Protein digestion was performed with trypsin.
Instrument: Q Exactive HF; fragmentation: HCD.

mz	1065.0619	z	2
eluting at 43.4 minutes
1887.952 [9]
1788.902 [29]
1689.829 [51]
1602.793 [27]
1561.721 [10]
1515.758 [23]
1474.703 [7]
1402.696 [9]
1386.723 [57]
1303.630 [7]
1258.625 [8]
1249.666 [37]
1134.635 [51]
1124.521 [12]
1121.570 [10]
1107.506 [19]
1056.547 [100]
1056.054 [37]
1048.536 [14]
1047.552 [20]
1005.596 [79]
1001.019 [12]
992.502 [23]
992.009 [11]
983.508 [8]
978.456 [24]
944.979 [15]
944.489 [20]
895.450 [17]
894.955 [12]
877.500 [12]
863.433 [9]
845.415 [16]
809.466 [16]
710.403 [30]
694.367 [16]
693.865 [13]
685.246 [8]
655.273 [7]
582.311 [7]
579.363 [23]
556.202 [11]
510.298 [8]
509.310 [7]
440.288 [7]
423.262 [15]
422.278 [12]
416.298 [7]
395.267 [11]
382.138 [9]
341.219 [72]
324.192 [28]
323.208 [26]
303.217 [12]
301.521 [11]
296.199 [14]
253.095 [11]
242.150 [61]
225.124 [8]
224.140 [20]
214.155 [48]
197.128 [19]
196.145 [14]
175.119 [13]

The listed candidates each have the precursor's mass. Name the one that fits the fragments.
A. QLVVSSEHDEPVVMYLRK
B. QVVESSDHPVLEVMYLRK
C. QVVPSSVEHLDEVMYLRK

Option: A; peptide: QLVVSSEHDEPVVMYLRK.

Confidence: high, 99%
Peak assignments: {"int(PV)": 197.128, "a2": 214.155, "b2-H2O": 224.140, "b2-NH3": 225.124, "b2": 242.150, "int(HD)": 253.095, "int(PVV)": 296.199, "y2": 303.217, "b3-H2O": 323.208, "b3-NH3": 324.192, "b3": 341.219, "int(EHD)": 382.138, "y3": 416.298, "b4-H2O": 422.278, "b4-NH3": 423.262, "b4": 440.288, "b5-H2O": 509.310, "b5-NH3": 510.298, "y4": 579.363, "y11²⁺": 693.865, "y11²⁺ 13C": 694.367, "y5": 710.403, "y6": 809.466, "y14²⁺": 845.415, "b8-NH3": 863.433, "y15²⁺": 894.955, "y15²⁺ 13C": 895.450, "y16²⁺": 944.489, "b9-NH3": 978.456, "b17²⁺": 992.009, "y17²⁺": 1001.019, "y8": 1005.596, "prec-H2O²⁺": 1056.054, "prec-NH3²⁺": 1056.547, "b10-NH3": 1107.506, "b10": 1124.521, "y9": 1134.635, "y10": 1249.666, "b12-NH3": 1303.630, "y11": 1386.723, "b13-NH3": 1402.696, "y12": 1515.758, "y13": 1602.793, "y14": 1689.829, "y15": 1788.902, "y16": 1887.952}